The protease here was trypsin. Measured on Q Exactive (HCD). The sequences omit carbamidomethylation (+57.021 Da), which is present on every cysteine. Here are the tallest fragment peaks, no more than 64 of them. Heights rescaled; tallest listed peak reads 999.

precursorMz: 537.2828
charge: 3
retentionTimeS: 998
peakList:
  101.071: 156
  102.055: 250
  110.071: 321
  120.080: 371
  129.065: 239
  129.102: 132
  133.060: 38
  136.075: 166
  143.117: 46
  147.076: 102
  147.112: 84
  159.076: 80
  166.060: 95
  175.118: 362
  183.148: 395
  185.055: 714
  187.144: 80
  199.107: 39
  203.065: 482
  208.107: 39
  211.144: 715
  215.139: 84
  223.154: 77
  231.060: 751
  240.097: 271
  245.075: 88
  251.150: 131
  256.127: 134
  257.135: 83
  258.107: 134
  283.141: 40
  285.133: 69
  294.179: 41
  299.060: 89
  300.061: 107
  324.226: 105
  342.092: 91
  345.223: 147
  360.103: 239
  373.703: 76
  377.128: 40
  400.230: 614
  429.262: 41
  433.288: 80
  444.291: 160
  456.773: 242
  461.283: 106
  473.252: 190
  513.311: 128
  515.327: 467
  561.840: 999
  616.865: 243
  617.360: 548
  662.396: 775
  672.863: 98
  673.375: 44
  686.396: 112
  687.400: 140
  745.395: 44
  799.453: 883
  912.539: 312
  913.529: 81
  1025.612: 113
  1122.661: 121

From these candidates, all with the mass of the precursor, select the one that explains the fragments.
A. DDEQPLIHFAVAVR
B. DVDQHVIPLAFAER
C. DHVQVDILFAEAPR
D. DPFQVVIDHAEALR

(A)

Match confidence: 0.99
Labelled peaks: [(561.840, "y10(2+)"), (799.453, "y7"), (662.396, "y6"), (231.060, "b2"), (211.144, "internal-PL"), (400.230, "y7(2+)"), (617.360, "y11-NH3(2+)"), (203.065, "a2"), (515.327, "y5"), (183.148, "internal-PL-CO"), (120.080, "imm F"), (175.118, "y1"), (110.071, "imm H"), (912.539, "y8"), (240.097, "internal-EQ-H2O"), (102.055, "imm E"), (456.773, "y8(2+)"), (360.103, "b3"), (444.291, "y4"), (101.071, "imm Q"), (345.223, "y3"), (258.107, "internal-EQ"), (251.150, "internal-IH"), (513.311, "y9(2+)"), (1122.661, "y10"), (1025.612, "y9"), (461.283, "internal-PLIH"), (324.226, "internal-PLI"), (342.092, "b3-H2O"), (245.075, "internal-DE"), (223.154, "internal-IH-CO"), (285.133, "internal-HF")]